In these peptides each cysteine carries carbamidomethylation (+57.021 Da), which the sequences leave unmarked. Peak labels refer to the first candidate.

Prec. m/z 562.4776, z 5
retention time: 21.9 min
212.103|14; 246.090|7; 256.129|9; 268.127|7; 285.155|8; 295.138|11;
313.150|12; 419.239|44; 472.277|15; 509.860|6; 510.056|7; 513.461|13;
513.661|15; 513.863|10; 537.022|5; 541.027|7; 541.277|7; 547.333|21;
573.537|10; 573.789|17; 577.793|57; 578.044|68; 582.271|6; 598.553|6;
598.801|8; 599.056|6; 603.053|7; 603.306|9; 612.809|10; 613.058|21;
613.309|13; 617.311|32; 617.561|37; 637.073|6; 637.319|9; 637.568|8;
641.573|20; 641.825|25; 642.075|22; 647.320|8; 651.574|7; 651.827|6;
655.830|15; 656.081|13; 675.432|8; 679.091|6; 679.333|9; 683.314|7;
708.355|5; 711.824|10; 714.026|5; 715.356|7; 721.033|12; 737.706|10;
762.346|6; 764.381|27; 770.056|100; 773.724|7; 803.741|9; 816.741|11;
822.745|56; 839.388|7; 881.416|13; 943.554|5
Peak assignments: y3 at 419.239; y4 at 547.333; y5 at 675.432; y8 at 943.554; y8²⁺ at 472.277; y18³⁺ at 714.026; y19³⁺ at 737.706; y20³⁺ at 770.056; y21³⁺ at 803.741; y22³⁺ at 822.745; y23⁵⁺ at 513.461; b3 at 246.090; int(GPG) at 212.103; int(PGT) at 256.129; int(GPGT) at 313.150; y23⁵⁺ isotope at 513.661; y23⁵⁺ 2nd isotope at 513.863
Match: GMGPGTPAGYGRGREEYEGPNKKPRF, 90%
PTMs: none; Formula: C122H186N38O37S; Calculated mass: 2807.3562 Da; Protein match: Splicing factor, proline- and glutamine-rich (SFPQ, P23246); Stretches of unproven order: G1-G3, G9-E18, G19-N21, P24-F26

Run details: Sample from Homo sapiens. For these spectra the fragmentation method was HCD.